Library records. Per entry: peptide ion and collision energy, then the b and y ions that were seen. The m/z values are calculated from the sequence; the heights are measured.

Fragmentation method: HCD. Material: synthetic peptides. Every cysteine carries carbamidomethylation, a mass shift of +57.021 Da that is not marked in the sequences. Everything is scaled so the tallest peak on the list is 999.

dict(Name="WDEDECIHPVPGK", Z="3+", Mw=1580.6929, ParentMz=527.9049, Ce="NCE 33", ions={
    147.11: (105, "y1"),
    204.13: (125, "y2"),
    249.16: (12, "y5++"),
    301.19: (999, "y3"),
    302.11: (65, "b2"),
    317.69: (54, "y6++"),
    374.23: (21, "y7++"),
    400.26: (50, "y4"),
    431.16: (8, "b3"),
    454.24: (65, "y8++"),
    497.31: (271, "y5"),
    518.77: (80, "y9++"),
    576.28: (160, "y10++"),
    634.37: (126, "y6"),
    640.80: (98, "y11++"),
    675.23: (11, "b5"),
    698.31: (144, "y12++"),
    747.45: (32, "y7"),
    907.48: (58, "y8"),
    1036.52: (23, "y9"),
    1151.55: (38, "y10")
})

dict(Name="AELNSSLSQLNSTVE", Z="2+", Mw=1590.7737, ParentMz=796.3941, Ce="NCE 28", ions={
    148.06: (651, "y1"),
    201.09: (558, "b2"),
    247.13: (999, "y2"),
    314.17: (229, "b3"),
    348.18: (75, "y3"),
    428.21: (254, "b4"),
    435.21: (135, "y4"),
    515.25: (194, "b5"),
    549.25: (199, "y5"),
    602.28: (185, "b6"),
    662.34: (191, "y6"),
    715.36: (247, "b7"),
    790.39: (101, "y7"),
    802.39: (139, "b8"),
    877.43: (165, "y8"),
    930.45: (222, "b9"),
    1043.54: (377, "b10"),
    1157.58: (102, "b11"),
    1244.61: (82, "b12")
})

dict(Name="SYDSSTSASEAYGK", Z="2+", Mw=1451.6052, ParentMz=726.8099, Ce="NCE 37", ions={
    147.11: (175, "y1"),
    204.13: (673, "y2"),
    251.10: (999, "b2"),
    366.13: (536, "b3"),
    367.20: (755, "y3"),
    438.23: (655, "y4"),
    567.28: (303, "y5"),
    654.31: (329, "y6"),
    725.35: (285, "y7"),
    812.38: (427, "y8"),
    913.43: (345, "y9"),
    1000.46: (187, "y10"),
    1087.49: (169, "y11"),
    1202.52: (232, "y12")
})

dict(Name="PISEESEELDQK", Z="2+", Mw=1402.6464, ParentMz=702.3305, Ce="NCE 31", ions={
    147.11: (172, "y1"),
    211.14: (563, "b2"),
    275.17: (229, "y2"),
    298.18: (204, "b3"),
    390.20: (200, "y3"),
    427.22: (109, "b4"),
    503.28: (121, "y4"),
    556.26: (128, "b5"),
    632.33: (116, "y5"),
    643.29: (31, "b6"),
    761.37: (72, "y6"),
    772.34: (62, "b7"),
    848.40: (215, "y7"),
    901.38: (74, "b8"),
    977.44: (172, "y8"),
    1014.46: (39, "b9"),
    1106.48: (147, "y9"),
    1129.49: (83, "b10"),
    1193.52: (999, "y10"),
    1306.60: (128, "y11")
})